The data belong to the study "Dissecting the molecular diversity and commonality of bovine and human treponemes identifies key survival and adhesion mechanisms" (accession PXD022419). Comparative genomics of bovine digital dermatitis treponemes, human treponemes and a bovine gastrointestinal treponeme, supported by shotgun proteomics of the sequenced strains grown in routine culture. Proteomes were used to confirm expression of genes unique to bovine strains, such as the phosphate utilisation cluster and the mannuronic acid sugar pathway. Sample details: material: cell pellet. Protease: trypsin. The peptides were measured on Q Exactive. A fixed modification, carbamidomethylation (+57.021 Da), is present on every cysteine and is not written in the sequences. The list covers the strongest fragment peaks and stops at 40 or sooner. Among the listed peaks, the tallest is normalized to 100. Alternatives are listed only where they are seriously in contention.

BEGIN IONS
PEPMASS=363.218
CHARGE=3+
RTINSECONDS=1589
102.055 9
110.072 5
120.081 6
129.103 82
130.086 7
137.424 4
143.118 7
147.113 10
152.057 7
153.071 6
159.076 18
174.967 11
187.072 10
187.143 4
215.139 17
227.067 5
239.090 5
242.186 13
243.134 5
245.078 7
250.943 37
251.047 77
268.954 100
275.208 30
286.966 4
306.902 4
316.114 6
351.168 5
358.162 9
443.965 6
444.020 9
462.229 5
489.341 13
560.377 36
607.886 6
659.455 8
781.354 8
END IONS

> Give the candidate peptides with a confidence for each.
* IEDAVATLKK | 99%

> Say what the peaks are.
102.055: imm E
129.103: y1-H2O
130.086: y1-NH3
147.113: y1
215.139: a2
243.134: b2
275.208: y2
316.114: internal-EDA
358.162: b3
489.341: y4
560.377: y5
659.455: y6

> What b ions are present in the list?
b2 and b3.